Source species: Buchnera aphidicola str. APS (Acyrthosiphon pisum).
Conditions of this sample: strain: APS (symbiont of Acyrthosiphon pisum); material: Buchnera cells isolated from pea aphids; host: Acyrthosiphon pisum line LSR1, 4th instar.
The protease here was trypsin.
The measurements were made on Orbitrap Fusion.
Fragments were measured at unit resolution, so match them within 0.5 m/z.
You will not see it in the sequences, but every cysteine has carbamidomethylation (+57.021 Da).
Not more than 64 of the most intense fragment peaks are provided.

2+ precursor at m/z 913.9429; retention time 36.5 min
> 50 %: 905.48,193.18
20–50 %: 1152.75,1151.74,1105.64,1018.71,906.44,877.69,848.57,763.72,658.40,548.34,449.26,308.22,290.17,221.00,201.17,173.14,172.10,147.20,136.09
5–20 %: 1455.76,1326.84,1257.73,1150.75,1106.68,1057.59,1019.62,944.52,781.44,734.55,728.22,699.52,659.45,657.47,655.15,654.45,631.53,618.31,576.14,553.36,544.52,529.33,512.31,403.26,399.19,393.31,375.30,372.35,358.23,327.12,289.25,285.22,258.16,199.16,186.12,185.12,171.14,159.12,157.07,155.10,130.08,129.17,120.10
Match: GNISPTAELYENDLYK
Reliability: near certain, 99%
Chemical formula: C81H123N19O29 | Share of listed intensity explained: 20% | Bonds covered: 8 of 15 | Neutral mass: 1825.871 Da | Residues the ladder does not order: G1-N2, P5-T6, A7-E8, E11-Y15
Annotated peaks: 129.17 [y1-H2O], 130.08 [y1-NH3], 136.09 [immonium Y], 147.20 [y1], 155.10 [b2-NH3], 172.10 [b2], 285.22 [b3], 372.35 [b4], 529.33 [y8^2+], 553.36 [b6-NH3], 781.44 [y6], 944.52 [y7], 1057.59 [y8], 1257.73 [y10], 1455.76 [y12]